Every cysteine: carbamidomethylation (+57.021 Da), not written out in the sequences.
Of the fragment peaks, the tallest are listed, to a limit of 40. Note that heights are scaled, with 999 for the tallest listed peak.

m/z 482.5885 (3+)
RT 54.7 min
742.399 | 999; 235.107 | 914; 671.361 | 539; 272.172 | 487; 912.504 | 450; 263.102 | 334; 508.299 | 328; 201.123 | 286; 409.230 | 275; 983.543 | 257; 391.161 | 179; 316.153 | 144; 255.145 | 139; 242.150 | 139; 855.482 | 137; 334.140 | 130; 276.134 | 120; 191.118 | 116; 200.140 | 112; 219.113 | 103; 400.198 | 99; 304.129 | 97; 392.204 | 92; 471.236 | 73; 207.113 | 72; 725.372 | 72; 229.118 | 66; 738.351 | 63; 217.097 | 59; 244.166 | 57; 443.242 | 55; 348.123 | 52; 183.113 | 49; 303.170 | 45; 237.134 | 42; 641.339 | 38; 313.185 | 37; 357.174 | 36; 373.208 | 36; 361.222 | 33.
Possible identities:
1. SLDFAGIAYVHPR - 99%
Theoretical neutral mass: 1444.7463 Da
Error: -1.8 ppm
Backbone bonds with an ion: 10 of 12
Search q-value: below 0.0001
Protein match: Paraflagellar rod protein-like protein (LMXM_27_1850, E9AZ87)
Location: 515-527
Measured neutral mass: 1444.744 Da
Marked peaks:
mz,ion
183.113,b2-H2O
191.118,internal-FA-CO
201.123,b2
207.113,internal-AY-CO
219.113,internal-FA
229.118,internal-LD
235.107,internal-AY
237.134,internal-VH
242.150,internal-AGI
255.145,y2-NH3
263.102,internal-DF
272.172,y2
276.134,internal-FAG
313.185,internal-AGIA
316.153,b3
334.140,internal-DFA
391.161,internal-DFAG
392.204,y3-NH3
400.198,internal-YVH
409.230,y3
471.236,internal-AYVH
508.299,y4
671.361,y5
725.372,y6-NH3
742.399,y6
855.482,y7
912.504,y8
983.543,y9

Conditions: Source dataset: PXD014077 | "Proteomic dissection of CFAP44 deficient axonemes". Taxonomy: Leishmania mexicana MHOM/GT/2001/U1103. Conditions of this sample: strain: MHOM/GT/2001/U1103 Cas9 T7; material: flagellar skeletons (axonemes) of promastigotes; genotype: parental (Cas9 T7); extract: detergent- and salt-insoluble flagellar skeleton fraction. The protease here was trypsin. Instrument used: Q Exactive. Fragmentation used: HCD.